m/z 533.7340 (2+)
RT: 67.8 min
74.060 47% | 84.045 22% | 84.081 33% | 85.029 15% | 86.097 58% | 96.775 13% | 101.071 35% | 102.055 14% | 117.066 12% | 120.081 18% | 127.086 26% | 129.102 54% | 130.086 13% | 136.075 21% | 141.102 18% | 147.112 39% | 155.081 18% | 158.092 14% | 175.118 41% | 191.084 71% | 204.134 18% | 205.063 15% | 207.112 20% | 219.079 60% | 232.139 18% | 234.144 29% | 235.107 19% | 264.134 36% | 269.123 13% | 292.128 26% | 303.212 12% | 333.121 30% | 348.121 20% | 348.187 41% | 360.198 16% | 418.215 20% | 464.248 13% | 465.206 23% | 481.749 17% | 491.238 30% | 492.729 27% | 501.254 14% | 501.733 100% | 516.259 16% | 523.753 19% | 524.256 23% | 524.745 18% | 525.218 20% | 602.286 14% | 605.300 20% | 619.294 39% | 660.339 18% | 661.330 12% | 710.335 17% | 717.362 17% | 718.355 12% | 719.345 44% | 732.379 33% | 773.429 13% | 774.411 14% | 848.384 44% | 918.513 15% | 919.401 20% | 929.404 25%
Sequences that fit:
1) M(+15.99)AENAWNSK (very high, 99%)
Modified residues: oxidation on M1; Molecular formula: C44H67N13O16S; Mass error: -1.4 ppm; Bonds covered: 6 of 8; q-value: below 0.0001; Precursor neutral mass: 1065.453 Da; Order not shown by the fragments: M1-A2, A5-W6
Interpreted peaks:
m/z 84.045: imm. E-H2O
m/z 84.081: imm. K-NH3
m/z 102.055: imm. E
m/z 129.102: y1-H2O
m/z 130.086: y1-NH3
m/z 147.112: y1
m/z 155.081: b2-CH4SO
m/z 191.084: a2
m/z 219.079: b2
m/z 234.144: y2
m/z 348.121: b3
m/z 348.187: y3
m/z 501.733: precursor-CH4SO²⁺
m/z 516.259: y4-H2O
m/z 525.218: precursor-NH3²⁺
m/z 605.300: y5
m/z 719.345: y6
m/z 848.384: y7
Another precursor seems to contribute: M(+15.99)GQIQMQGR/2 at m/z 532.75, with y1 175.118, b2 205.063, y2 232.139, b3 333.121, y3 360.198, y4 491.238, y5 619.294, y6 732.379

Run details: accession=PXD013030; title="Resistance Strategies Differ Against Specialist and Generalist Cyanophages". Sample conditions: organism: Synechococcus; treatment: cyanophage infection. Cleavage enzyme: trypsin. Data were collected with HCD fragmentation on Q Exactive.